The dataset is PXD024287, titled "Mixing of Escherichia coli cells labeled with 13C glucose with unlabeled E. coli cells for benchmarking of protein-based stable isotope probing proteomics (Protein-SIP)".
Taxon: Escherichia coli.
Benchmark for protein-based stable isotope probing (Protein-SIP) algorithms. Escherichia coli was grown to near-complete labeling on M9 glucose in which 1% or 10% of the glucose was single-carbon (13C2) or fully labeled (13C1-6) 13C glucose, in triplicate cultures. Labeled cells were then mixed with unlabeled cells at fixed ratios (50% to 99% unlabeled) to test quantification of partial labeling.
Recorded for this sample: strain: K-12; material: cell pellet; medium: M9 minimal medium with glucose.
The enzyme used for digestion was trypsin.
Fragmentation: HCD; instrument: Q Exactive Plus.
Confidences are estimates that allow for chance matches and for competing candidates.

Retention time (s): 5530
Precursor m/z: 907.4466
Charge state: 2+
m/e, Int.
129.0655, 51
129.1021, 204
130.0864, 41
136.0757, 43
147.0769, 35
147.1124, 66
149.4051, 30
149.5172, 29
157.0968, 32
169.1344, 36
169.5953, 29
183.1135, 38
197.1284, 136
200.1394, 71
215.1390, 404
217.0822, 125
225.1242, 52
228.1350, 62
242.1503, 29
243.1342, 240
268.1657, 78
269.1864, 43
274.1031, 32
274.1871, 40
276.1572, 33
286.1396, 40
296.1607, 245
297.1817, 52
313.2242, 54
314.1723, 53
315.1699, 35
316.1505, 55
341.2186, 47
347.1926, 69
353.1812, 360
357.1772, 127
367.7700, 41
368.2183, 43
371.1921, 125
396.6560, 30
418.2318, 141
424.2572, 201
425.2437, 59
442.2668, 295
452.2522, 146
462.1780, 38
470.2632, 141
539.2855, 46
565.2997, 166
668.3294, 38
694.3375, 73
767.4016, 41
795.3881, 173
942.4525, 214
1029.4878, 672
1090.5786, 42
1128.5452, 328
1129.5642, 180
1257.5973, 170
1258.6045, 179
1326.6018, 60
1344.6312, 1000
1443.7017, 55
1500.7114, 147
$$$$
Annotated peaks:
147.1124,y1 +K
276.1572,y2 +E
347.1926,y3 +A
418.2318,y4 +A
565.2997,y5 +F
694.3375,y6 +E
795.3881,y7 +T
942.4525,y8 +F
1029.4878,y9 +S
1128.5452,y10 +V
1257.5973,y11 +E
1344.6312,y12 +S
1443.7017,y13 +V
1500.7114,y14 +G
243.1342,b2 +EL
314.1723,b3 +A
371.1921,b4 +G
470.2632,b5 +V
129.1021,y1-H2O
130.0864,y1-NH3
1326.6018,y12-H2O
225.1242,b2-H2O
296.1607,b3-H2O
353.1812,b4-H2O
452.2522,b5-H2O
539.2855,b6-H2O
668.3294,b7-H2O
767.4016,b8-H2O
215.1390,a2
442.2668,a5
129.0655,int(AG)
157.0968,int(GV)
217.0822,int(SE)
228.1350,int(AGV)
242.1503,int(LAG)
316.1505,int(VSE)
341.2186,int(LAGV)
1258.6045,y11 isotope
Ranking:
  ELAGVSEVSFTEFAAEK	0.99
Mods: none
Monoisotopic mass: 1812.8782 Da
Error: +0.3 ppm
Cleavages seen: 15 of 16
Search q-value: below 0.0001
Protein's organism: Escherichia coli
Neutral mass: 1812.879 Da
Residues the ladder does not order: E1-L2